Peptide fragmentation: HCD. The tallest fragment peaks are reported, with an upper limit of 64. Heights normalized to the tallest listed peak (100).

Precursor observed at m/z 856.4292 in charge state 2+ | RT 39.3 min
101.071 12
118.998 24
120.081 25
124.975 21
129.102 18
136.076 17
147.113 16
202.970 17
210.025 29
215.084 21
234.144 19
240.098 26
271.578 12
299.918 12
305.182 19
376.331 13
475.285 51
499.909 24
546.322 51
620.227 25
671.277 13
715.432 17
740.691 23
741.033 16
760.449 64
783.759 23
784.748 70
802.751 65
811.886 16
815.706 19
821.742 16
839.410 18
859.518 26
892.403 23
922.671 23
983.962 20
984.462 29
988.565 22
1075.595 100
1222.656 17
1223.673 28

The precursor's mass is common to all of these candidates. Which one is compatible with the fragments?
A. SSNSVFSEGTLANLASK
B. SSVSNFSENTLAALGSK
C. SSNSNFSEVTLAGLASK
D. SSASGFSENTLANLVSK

C. Matched b and y ions per candidate: 3 for A, 5 for B, 10 for C and 2 for D.

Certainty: 0.99
Assigned peaks:
immonium F: 120.08
y1-H2O: 129.10
y1: 147.11
y2: 234.14
y3: 305.18
y5: 475.29
y6: 546.32
b6-NH3: 620.23
y8: 760.45
y9: 859.52
y10: 988.57
y11: 1075.60
y12: 1222.66